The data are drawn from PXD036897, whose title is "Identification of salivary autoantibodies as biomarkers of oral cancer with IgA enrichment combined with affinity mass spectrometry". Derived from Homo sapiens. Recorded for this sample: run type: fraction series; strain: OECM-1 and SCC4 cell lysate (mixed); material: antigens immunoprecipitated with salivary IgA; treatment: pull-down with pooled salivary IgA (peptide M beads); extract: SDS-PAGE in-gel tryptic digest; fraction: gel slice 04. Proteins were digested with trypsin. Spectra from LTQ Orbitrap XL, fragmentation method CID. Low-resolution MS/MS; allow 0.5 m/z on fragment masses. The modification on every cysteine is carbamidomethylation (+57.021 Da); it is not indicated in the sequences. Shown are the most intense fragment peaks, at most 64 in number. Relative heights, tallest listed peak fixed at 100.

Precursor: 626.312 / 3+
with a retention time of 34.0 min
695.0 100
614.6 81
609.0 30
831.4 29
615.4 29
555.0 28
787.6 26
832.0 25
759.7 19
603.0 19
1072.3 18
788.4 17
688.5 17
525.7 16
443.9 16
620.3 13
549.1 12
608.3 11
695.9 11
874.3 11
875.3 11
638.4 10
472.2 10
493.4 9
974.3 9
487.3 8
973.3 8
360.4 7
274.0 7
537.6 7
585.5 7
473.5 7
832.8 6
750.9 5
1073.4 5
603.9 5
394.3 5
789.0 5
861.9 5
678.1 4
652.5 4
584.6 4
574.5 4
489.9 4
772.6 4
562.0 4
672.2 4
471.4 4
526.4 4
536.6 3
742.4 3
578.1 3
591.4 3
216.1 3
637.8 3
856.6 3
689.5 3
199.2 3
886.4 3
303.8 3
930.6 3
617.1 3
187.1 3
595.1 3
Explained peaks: none
Putative peptide: unassigned
Observed mass: 1875.914 Da